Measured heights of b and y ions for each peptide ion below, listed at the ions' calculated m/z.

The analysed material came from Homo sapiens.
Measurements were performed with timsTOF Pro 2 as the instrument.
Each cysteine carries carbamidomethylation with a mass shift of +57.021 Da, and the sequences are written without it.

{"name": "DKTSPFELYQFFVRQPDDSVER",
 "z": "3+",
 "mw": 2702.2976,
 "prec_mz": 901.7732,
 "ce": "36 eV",
 "Mz": [244.129, 345.177, 432.209, 490.262, 605.289, 605.293, 1081.520, 1136.555],
 "I": [88, 57, 20, 100, 61, 90, 49, 86],
 "annotation": ["b2", "b3", "b4", "y4", "y5", "b10^2+", "b9", "y18^2+"]}

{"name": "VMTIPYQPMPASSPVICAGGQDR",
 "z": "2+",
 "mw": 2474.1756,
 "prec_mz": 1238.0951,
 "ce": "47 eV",
 "Mz": [290.146, 332.164, 475.226, 603.284, 705.364, 763.315, 833.423, 1061.516, 1159.552, 1229.606, 1246.584, 1317.622, 1414.674, 1642.768],
 "I": [70, 100, 84, 50, 60, 74, 48, 22, 42, 42, 40, 22, 82, 56],
 "annotation": ["y2", "b3", "y4", "y6", "b6", "y7", "b7", "b9", "y11", "b11", "y12", "y13", "y14", "y16"]}

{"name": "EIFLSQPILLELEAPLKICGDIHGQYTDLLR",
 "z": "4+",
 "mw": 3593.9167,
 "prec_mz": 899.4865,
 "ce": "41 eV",
 "Mz": [243.134, 390.202, 401.287, 516.314, 551.786, 590.318, 617.362, 718.377, 780.425, 815.430, 965.505, 1000.025, 1035.544, 1100.065, 1215.648, 1221.128, 1330.675, 1439.281],
 "I": [41, 38, 48, 29, 45, 12, 49, 12, 16, 100, 25, 13, 24, 25, 27, 49, 24, 11],
 "annotation": ["b2", "b3", "y3", "y4", "y9^2+", "b5", "y5", "b6", "y6", "b7", "y8", "y17^2+", "y18^2+", "y19^2+", "y10", "y21^2+", "y11", "y25^2+"]}

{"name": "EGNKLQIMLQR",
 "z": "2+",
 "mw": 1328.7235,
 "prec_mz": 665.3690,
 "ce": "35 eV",
 "Mz": [301.114, 416.262, 429.209, 542.293, 547.302, 660.386, 670.352, 783.436, 788.445, 901.529, 914.476, 1029.624, 1143.667],
 "I": [78, 29, 73, 100, 10, 61, 24, 12, 93, 39, 11, 22, 28],
 "annotation": ["b3", "y3", "b4", "b5", "y4", "y5", "b6", "b7", "y6", "y7", "b8", "y8", "y9"]}

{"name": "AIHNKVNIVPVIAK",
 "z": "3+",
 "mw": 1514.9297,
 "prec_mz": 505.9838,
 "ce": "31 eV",
 "Mz": [218.150, 264.181, 331.234, 430.302, 436.230, 445.764, 527.355, 626.424, 663.394, 739.508, 777.437, 853.551, 890.521, 989.589],
 "I": [100, 62, 57, 34, 17, 65, 96, 70, 51, 13, 77, 31, 13, 18],
 "annotation": ["y2", "y5^2+", "y3", "y4", "b4", "b8^2+", "y5", "y6", "b6", "y7", "b7", "y8", "b8", "b9"]}

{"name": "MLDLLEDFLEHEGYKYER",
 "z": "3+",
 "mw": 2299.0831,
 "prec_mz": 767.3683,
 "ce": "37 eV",
 "Mz": [245.132, 304.162, 360.159, 467.225, 472.727, 473.243, 541.257, 586.327, 595.320, 605.778, 662.320, 735.854, 758.383, 793.368, 815.405, 830.396, 857.889, 914.431, 970.973, 977.465, 1028.487, 1081.506, 1085.029, 1090.549, 1210.549, 1323.633],
 "I": [61, 33, 100, 30, 29, 46, 70, 34, 37, 17, 23, 59, 17, 7, 8, 8, 7, 39, 26, 9, 66, 16, 26, 28, 10, 34],
 "annotation": ["b2", "y2", "b3", "y3", "y7^2+", "b4", "y8^2+", "b5", "y4", "y9^2+", "y10^2+", "y11^2+", "y5", "y12^2+", "y6", "b7", "y13^2+", "y14^2+", "y15^2+", "b8", "y16^2+", "y8", "y17^2+", "b9", "y9", "y10"]}

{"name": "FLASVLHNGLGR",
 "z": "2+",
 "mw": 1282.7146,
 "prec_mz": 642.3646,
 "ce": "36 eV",
 "Mz": [261.160, 332.197, 402.246, 419.229, 516.289, 518.297, 653.348, 766.432, 768.440, 865.500, 952.532, 1023.569],
 "I": [51, 22, 43, 33, 42, 32, 64, 100, 9, 37, 37, 76],
 "annotation": ["b2", "b3", "y4", "b4", "y5", "b5", "y6", "y7", "b7", "y8", "y9", "y10"]}

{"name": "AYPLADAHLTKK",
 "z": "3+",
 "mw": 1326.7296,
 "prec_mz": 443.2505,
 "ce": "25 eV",
 "Mz": [313.703, 349.221, 406.735, 442.253, 489.340, 498.795, 547.322, 626.398, 697.436, 812.462, 883.500, 996.584],
 "I": [53, 87, 46, 73, 62, 100, 69, 28, 27, 13, 78, 70],
 "annotation": ["y5^2+", "y6^2+", "y7^2+", "y8^2+", "y4", "y9^2+", "y10^2+", "y5", "y6", "y7", "y8", "y9"]}

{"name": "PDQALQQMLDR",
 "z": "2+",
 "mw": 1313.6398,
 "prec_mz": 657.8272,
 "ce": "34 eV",
 "Mz": [290.146, 341.146, 403.230, 412.183, 525.267, 534.270, 653.325, 662.329, 790.388, 903.472, 974.509, 1102.567, 1217.594],
 "I": [58, 78, 29, 51, 15, 67, 27, 100, 63, 51, 62, 34, 33],
 "annotation": ["y2", "b3", "y3", "b4", "b5", "y4", "b6", "y5", "y6", "y7", "y8", "y9", "y10"]}

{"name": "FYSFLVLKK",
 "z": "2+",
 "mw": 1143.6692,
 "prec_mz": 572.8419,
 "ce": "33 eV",
 "Mz": [275.208, 311.139, 388.292, 398.171, 487.360, 600.444, 747.513, 834.545, 997.608, 998.571],
 "I": [39, 58, 64, 65, 30, 21, 47, 100, 50, 51],
 "annotation": ["y2", "b2", "y3", "b3", "y4", "y5", "y6", "y7", "y8", "b8"]}

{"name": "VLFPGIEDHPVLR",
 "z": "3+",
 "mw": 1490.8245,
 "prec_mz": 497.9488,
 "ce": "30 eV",
 "Mz": [288.203, 311.195, 433.230, 457.281, 484.324, 489.772, 518.283, 566.809, 621.383, 640.343, 736.410, 865.453, 978.537, 1035.558, 1132.611],
 "I": [60, 87, 81, 24, 100, 22, 69, 68, 72, 57, 9, 9, 30, 20, 8],
 "annotation": ["y2", "y5^2+", "y7^2+", "b4", "y4", "y8^2+", "y9^2+", "y10^2+", "y5", "y11^2+", "y6", "y7", "y8", "y9", "y10"]}